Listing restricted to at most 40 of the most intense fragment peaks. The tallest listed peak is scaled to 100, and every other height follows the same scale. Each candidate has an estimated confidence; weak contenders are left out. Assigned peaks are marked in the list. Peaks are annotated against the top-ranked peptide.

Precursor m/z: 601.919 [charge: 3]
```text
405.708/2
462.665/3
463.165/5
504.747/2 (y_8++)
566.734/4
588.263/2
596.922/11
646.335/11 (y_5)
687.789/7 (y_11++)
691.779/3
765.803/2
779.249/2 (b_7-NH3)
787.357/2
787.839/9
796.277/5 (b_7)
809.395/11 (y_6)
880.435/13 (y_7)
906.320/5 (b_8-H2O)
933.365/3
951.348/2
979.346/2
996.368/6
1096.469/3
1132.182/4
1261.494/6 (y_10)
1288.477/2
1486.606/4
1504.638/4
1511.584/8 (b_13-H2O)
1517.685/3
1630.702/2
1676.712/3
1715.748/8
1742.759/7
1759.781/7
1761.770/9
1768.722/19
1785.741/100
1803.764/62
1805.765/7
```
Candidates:
  ETAQLEAQAYELEQK, carrying an iron(III) ion in place of three protons (+52.911 Da) at an undetermined site (40%)
Neutral mass: 1802.735 Da

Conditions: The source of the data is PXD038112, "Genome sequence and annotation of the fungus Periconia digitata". Sample species: Periconia digitata. Sample conditions: strain: Y3 (CNCM I-4278); material: mycelium. Digestion enzyme: trypsin. The mass spectrometer was timsTOF Pro.